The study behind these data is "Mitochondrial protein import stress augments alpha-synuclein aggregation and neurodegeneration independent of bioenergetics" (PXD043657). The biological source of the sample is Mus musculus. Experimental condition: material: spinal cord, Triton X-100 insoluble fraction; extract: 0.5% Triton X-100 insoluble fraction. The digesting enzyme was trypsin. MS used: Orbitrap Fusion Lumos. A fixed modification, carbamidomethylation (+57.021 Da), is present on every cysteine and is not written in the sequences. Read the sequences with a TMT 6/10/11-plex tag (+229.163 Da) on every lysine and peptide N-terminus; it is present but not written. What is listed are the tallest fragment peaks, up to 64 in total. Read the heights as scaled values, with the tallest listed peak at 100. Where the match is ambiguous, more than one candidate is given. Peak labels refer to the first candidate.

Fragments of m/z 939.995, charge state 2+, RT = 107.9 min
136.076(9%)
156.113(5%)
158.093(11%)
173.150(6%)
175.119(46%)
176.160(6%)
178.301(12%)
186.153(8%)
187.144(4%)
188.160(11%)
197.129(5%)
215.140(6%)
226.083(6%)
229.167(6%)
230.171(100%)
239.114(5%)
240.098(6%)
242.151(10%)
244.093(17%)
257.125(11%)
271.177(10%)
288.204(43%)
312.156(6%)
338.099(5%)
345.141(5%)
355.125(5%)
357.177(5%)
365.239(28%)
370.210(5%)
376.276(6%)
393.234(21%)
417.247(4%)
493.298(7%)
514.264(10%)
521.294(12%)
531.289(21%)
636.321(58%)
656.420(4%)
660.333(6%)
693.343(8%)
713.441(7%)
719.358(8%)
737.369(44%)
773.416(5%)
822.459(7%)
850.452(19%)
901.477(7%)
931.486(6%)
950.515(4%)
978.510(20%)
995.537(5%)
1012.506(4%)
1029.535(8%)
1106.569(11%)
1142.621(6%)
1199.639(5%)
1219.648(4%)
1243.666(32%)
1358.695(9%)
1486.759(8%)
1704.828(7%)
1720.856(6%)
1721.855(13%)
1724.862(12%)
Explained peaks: 175.119 [y1]; 288.204 [y2]; 417.247 [y3]; 531.289 [y4]; 660.333 [y5]; 773.416 [y6]; 901.477 [y7]; 1029.535 [y8]; 1142.621 [y9]; 1243.666 [y10]; 1358.695 [y11]; 1486.759 [y12]; 393.234 [b1]; 521.294 [b2]; 636.321 [b3]; 737.369 [b4]; 850.452 [b5]; 978.510 [b6]; 1106.569 [b7]; 1219.648 [b8]; 158.093 [y1-NH3]; 271.177 [y2-NH3]; 514.264 [y4-NH3]; 1012.506 [y8-NH3]; 719.358 [b4-H2O]; 365.239 [a1]; 493.298 [a2]; 822.459 [a5]; 950.515 [a6]; 931.486 [prec-NH3++]; 187.144 [int(TI-CO)]; 197.129 [int(TI-H2O)]; 215.140 [int(TI)]; 242.151 [int(IQ)]; 244.093 [int(QD)]; 257.125 [int(QQ)]; 345.141 [int(QDT)]; 357.177 [int(LEN)]; 370.210 [int(IQQ)]; 136.076 [imm Y]; 230.171 [cleaved tag]
Sequences that fit: {"YQDTIQQLENELR": "high, 99%"}
Molecular formula: C78[13C]4H132N21[15N]O28
Calculated mass: 1877.9686 Da
Precursor neutral mass: 1877.975 Da
Cleavage: one end was not made by the enzyme